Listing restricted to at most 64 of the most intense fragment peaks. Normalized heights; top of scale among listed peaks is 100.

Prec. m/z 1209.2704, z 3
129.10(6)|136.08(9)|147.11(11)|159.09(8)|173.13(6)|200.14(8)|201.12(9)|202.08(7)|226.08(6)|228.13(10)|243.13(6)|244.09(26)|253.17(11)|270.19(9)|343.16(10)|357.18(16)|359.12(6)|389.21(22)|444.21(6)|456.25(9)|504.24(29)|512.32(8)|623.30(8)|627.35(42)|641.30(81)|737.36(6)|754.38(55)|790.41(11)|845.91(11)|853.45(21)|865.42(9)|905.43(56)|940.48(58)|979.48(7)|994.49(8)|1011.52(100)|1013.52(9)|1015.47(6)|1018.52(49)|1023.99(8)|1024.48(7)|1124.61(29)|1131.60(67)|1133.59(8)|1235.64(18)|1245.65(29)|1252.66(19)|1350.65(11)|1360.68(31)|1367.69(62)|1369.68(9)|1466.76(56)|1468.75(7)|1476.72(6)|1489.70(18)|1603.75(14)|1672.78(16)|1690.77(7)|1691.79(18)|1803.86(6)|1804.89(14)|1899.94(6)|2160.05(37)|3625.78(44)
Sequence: LRIEDYDLLNDENSIENIVDQIASVIHDNQK [0.99]
Chemical formula: C155H249N43O57
Monoisotopic mass: 3624.7907 Da
Bonds covered: 26 of 30
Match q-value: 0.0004
Organism: Bacillus subtilis
Order not shown by the fragments: L1-R2, I3-E4, E16-N17, N29-Q30
Peak identities:
| m/z | ion |
|---|---|
| 1011.52 | y9 |
| 641.30 | y5 |
| 1131.60 | b9 |
| 1367.69 | y12 |
| 940.48 | y8 |
| 1466.76 | y13 |
| 905.43 | b7 |
| 754.38 | y6 |
| 1018.52 | b8 |
| 3625.78 | p |
| 627.35 | b5 |
| 2160.05 | b18 |
| 1360.68 | b11 |
| 504.24 | y4 |
| 1124.61 | y10 |
| 1245.65 | b10 |
| 244.09 | internal EN |
| 389.21 | y3 |
| 853.45 | y7 |
| 1252.66 | y11 |
| 1235.64 | y11-17 |
| 1489.70 | b12 |
| 1672.78 | b14-18 |
| 357.18 | internal IEN |
| 1603.75 | b13 |
| 147.11 | y1 |
| 790.41 | b6 |
| 845.91 | b14^2+ |
| 253.17 | b2-17 |
| 1350.65 | y12-17 |
| 343.16 | internal LND |
| 228.13 | internal LN |
| 136.08 | imm(Y) |
| 456.25 | internal DLLN |
| 201.12 | internal SI |
| 270.19 | b2 |
| 623.30 | y5-18 |
| 512.32 | b4 |
| 994.49 | y9-17 |
| 200.14 | internal LN-28 |
| 1023.99 | b17^2+ |
| 202.08 | internal NS |
| 359.12 | internal NDE |
| 226.08 | internal EN-18 |
| 1803.86 | b15 |
| 173.13 | internal SI-28 |
| 1015.47 | b17-17^2+ |
| 444.21 | b7-18^2+ |
| 129.10 | y1-18 |
| 737.36 | y6-17 |
| 243.13 | internal IE |

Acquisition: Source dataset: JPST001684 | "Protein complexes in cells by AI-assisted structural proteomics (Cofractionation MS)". Organism: Bacillus subtilis subsp. subtilis str. 168. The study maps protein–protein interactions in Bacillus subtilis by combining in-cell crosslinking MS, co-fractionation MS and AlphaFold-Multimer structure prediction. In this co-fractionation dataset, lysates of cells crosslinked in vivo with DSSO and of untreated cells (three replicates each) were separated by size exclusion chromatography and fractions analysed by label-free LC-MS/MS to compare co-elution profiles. The sample: strain: 168. Protein cleavage by trypsin. Acquisition was done on Q Exactive.